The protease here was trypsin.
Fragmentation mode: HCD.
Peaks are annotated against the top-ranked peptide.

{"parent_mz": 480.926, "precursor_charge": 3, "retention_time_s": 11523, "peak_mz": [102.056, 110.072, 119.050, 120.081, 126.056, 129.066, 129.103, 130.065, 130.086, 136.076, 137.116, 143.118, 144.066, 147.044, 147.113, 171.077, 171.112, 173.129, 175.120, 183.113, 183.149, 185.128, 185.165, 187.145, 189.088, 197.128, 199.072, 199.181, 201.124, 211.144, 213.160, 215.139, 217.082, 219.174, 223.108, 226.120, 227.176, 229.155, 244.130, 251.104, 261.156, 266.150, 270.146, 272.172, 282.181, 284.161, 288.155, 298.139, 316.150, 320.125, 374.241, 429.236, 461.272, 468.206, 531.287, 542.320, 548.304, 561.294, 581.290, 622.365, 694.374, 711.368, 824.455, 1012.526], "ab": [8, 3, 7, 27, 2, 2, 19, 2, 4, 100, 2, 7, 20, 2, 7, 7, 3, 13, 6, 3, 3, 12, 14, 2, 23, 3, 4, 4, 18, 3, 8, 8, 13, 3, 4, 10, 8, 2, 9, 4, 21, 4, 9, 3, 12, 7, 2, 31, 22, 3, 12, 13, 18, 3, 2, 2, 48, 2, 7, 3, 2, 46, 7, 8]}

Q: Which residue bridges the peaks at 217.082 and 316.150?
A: The gap comes to 99.068. The residue that fits is valine (V), residue mass 99.068.

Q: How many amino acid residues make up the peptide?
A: It has 13 residues.

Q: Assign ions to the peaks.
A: y1+ = 147.113, y2+ = 261.156, y3+ = 374.241, y4+ = 461.272, y5+ = 548.304, y6+ = 711.368, y7+ = 824.455, y9+ = 1012.526, b2+ = 217.082, b3+ = 316.150, b4+ = 429.236, y1-H2O+ = 129.103, y1-NH3+ = 130.086, y2-NH3+ = 244.130, b2-H2O+ = 199.072, b3-H2O+ = 298.139, a2+ = 189.088, a3+ = 288.155, internal-TV-CO = 173.129, internal-TV-H2O = 183.113, internal-VL-CO = 185.165, internal-TL-CO = 187.145, internal-TL-H2O = 197.128, internal-TV = 201.124, internal-VL = 213.160, internal-TL = 215.139, internal-YS-CO = 223.108, internal-YS = 251.104, Imm-Y = 136.076

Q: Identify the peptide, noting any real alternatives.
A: {"DTVLSTLYSSLNK": "99%"}

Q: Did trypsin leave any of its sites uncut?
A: None.